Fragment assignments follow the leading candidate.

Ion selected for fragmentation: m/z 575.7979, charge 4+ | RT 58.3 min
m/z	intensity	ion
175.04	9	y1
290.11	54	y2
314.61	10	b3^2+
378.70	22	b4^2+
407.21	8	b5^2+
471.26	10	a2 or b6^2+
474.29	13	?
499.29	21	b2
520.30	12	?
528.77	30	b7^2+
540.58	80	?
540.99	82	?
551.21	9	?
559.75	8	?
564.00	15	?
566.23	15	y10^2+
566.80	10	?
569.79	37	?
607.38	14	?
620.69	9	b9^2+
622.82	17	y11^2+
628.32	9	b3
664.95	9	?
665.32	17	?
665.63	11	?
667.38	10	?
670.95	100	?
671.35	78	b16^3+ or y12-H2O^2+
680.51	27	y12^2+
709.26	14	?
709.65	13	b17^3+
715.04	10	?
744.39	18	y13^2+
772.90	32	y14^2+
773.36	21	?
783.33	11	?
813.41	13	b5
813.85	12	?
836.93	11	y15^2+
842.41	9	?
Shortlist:
1. (tmtpro)-GHEQGQDIAGVVRPFDDR, 99%
Modified residues: a TMTpro tag on the N-terminus
Chemical formula: C92[13C]7H155N29[15N]2O32
Monoisotopic mass: 2299.1630 Da
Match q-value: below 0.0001
Taxon: Streptomyces formicae
Stretches of unproven order: G1-H2, G10-D16

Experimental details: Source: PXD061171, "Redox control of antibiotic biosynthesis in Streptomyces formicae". Species of origin: Streptomyces formicae. Sample details: material: whole-cell biomass; medium: SFM agar; time: 5 days growth. Protease: trypsin. Instrument: Orbitrap Eclipse, CID. Expect fragment mass errors of up to 0.5 m/z.